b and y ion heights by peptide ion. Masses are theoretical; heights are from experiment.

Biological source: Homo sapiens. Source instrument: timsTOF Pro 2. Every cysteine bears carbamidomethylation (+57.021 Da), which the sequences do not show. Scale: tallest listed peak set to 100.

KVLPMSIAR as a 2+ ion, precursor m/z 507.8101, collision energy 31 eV
341.2547 10 b3
446.2722 10 y4
577.3126 9 y5
656.3800 11 b6
674.3654 100 y6
769.4641 6 b7
787.4495 33 y7
840.5012 1 b8
886.5179 15 y8

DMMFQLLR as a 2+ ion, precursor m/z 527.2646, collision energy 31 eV
247.0747 16 b2
288.2030 24 y2
378.1152 15 b3
401.2871 20 y3
525.1836 10 b4
529.3456 29 y4
653.2422 2 b5
676.4141 100 y5
766.3262 17 b6
807.4545 57 y6
879.4103 18 b7
938.4951 4 y7

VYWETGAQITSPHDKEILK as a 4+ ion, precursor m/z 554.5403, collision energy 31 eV
260.1969 56 y2
263.1390 68 b2
373.2809 55 y3
490.2822 100 y8 2+
502.3235 37 y4
533.7982 64 y9 2+
578.2609 44 b4
584.3220 99 y10 2+
630.4185 6 y5
640.8641 37 y11 2+
679.3086 29 b5
704.8934 57 y12 2+
736.3301 52 b6
745.4454 47 y6
768.9227 46 y14 2+
807.3672 25 b7
819.4465 26 y15 2+
882.5043 5 y7
883.9678 56 y16 2+
979.5571 24 y8
1066.5891 10 y9
1167.6368 35 y10

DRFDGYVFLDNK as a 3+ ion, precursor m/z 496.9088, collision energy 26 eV
318.6712 100 y5 2+
376.1827 37 y3
427.1956 75 b7 2+
489.2667 64 y4
591.2521 66 b5
636.3351 54 y5
735.4036 61 y6
754.3155 70 b6
853.3839 34 b7
1000.4523 55 b8
1113.5364 20 b9

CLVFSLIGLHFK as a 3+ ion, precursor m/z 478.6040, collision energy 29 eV
274.1220 68 b2
294.1812 56 y2
301.1765 46 y5 2+
357.7185 43 y6 2+
373.1904 100 b3
431.2401 37 y3
520.2588 34 b4
531.3107 85 y9 2+
544.3242 47 y4
601.3456 78 y5
607.2908 32 b5
714.4297 73 y6
720.3749 63 b6
827.5138 25 y7
914.5458 51 y8
1061.6143 45 y9

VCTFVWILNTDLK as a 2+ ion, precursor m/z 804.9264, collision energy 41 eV
260.1064 58 b2
361.1540 66 b3
375.2238 43 y3
476.2715 40 y4
508.2224 90 b4
590.3144 75 y5
607.2908 44 b5
703.3985 57 y6
793.3702 40 b6
816.4825 56 y7
906.4542 35 b7
1002.5618 100 y8
1019.5383 38 b8
1101.6302 54 y9
1248.6987 36 y10
1349.7463 59 y11

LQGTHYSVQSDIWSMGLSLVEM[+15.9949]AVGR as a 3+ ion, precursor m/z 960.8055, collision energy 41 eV
445.7419 92 y8 2+
608.7833 73 b11 2+
678.3239 72 y6
683.3469 89 y13 2+
777.3923 100 y7
801.8810 53 b14 2+
890.4764 34 y8
895.9120 40 b16 2+
952.4540 73 b17 2+
977.5084 40 y9
1090.5925 34 y10
1147.6140 31 y11
1275.6038 56 b23 2+
1329.6433 8 b12

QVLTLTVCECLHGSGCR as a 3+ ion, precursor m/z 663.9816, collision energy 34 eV
228.1343 35 b2
337.1454 43 y6 2+
341.2183 31 b3
473.7027 32 y8 2+
479.2031 41 y4
536.2245 38 y5
618.2394 70 y10 2+
667.7736 100 y11 2+
673.2834 20 y6
718.2974 73 y12 2+
774.8394 95 y13 2+
786.3676 24 y7
825.3633 23 y14 2+
881.9053 63 y15 2+
946.3982 30 y8
1235.4714 9 y10

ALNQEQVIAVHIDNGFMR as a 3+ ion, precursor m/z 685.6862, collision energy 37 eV
299.1714 19 b3
306.1594 22 y2
427.2299 48 b4
453.2278 21 y3
495.2347 27 y8 2+
510.2493 7 y4
544.7689 16 y9 2+
556.2725 18 b5
580.2875 29 y10 2+
624.2922 54 y5
636.8295 96 y11 2+
684.3311 12 b6
686.3637 50 y12 2+
716.3832 5 b13 2+
739.3192 100 y6
750.3930 26 y13 2+
783.3995 11 b7
814.9143 95 y14 2+
852.4033 100 y7
878.9436 23 y15 2+
896.4836 19 b8
935.9651 54 y16 2+
989.4622 54 y8
1088.5305 36 y9
1159.5677 23 y10
1272.6517 20 y11
1371.7202 14 y12

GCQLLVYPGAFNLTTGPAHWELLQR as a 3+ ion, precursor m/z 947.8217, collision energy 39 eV
218.0594 8 b2
346.1180 31 b3
416.2616 13 y3
459.2020 23 b4
529.3456 9 y4
572.2861 49 b5
603.8226 18 y10 2+
654.3464 10 y11 2+
658.3882 10 y5
671.3545 28 b6
704.8702 14 y12 2+
818.4337 10 y14 2+
834.4178 25 b7
844.4676 8 y6
891.9680 15 y15 2+
927.4865 11 y16 2+
931.4706 9 b8
955.9972 24 y17 2+
988.4921 19 b9
1004.5236 18 y18 2+
1059.5292 7 b10
1086.0553 100 y19 2+
1135.5895 94 y20 2+
1149.6163 10 y9
1192.1315 36 y21 2+
1206.5975 8 b11
1206.6378 12 y10
1213.6017 17 b22 2+
1248.6736 13 y22 2+
1270.1438 11 b23 2+
1307.6855 6 y11
1312.7029 10 y23 2+
1408.7332 10 y12

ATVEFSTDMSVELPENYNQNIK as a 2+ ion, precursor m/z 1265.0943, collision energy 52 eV
374.2398 97 y3
779.4046 96 y6
851.3781 57 b8
1119.5430 83 y9
1168.5190 100 b11